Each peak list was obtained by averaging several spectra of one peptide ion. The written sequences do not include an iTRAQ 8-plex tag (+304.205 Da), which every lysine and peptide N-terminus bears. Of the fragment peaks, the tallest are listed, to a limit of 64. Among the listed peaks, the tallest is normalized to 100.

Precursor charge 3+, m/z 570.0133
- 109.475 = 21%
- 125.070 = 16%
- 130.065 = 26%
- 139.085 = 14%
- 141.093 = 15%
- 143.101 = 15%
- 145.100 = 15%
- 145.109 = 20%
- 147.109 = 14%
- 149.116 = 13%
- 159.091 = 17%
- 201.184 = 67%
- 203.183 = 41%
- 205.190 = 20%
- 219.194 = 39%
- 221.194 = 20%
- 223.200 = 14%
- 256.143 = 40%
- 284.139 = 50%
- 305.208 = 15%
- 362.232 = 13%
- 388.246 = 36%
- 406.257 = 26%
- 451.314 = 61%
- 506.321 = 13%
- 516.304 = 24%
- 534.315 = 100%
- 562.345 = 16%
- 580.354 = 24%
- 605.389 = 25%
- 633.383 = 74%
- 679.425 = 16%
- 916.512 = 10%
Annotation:
immonium W	159.091
internal-PW-CO	256.143
internal-PW	284.139
whole tag	305.208
y4-NH3(2+)	388.246
b1	406.257
y1	451.314
a2	506.321
b2-H2O	516.304
b2	534.315
y2-H2O	562.345
y2	580.354
a3	605.389
b3	633.383
y3	679.425
b5	916.512
Potential peptides:
- TQVPWLVEK	0.99
Modified residues: only the fixed ones
Share of listed intensity explained: 59%
Bond coverage: 7 of 8

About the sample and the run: In terms of species, the sample is from Arabidopsis thaliana. The experiment used HCD for fragmentation.